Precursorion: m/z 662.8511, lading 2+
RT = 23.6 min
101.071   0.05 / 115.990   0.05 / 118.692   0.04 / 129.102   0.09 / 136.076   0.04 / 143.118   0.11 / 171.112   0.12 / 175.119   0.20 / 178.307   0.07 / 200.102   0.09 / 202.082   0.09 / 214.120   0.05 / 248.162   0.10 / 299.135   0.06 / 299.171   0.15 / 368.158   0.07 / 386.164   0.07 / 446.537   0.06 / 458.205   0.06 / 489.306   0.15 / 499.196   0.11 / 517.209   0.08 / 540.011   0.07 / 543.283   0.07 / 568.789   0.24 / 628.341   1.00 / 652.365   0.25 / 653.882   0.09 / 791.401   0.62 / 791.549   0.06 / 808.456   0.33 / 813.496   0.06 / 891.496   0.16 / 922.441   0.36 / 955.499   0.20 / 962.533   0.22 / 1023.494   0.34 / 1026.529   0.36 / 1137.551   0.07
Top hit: VAQAM(+15.99)GVYGALTK
Confidence in the match: 0.99
Monoisotopic mass: 1323.6857 Da
Precursor mass error: +1.5 ppm
Bond coverage: 7 of 12
Source protein: Stomatin-like protein 2, mitochondrial (STOML2, Q9UJZ1)
Location: 309-321
Ions assigned: immonium Q at 101.071 | y1-H2O at 129.102 | immonium Y at 136.076 | a2 at 143.118 | b2 at 171.112 | y2 at 248.162 | b3 at 299.171 | y5 at 489.306 | y11-H2O++ at 568.789 | y6 at 652.365 | y8 at 808.456 | y9-CH4SO at 891.496 | y9 at 955.499 | y10-CH4SO at 962.533 | y10 at 1026.529 | y11-NH3 at 1137.551

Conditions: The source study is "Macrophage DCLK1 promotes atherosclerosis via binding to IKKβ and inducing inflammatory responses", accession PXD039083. Sample: Homo sapiens. The sample: strain: HEK293T; material: cell lysate immunoprecipitate; genotype: Flag-DCLK1 overexpression; extract: co-immunoprecipitation. The protein sample was treated with trypsin for digestion. Spectra were acquired by HCD fragmentation; the instrument was Q Exactive Plus.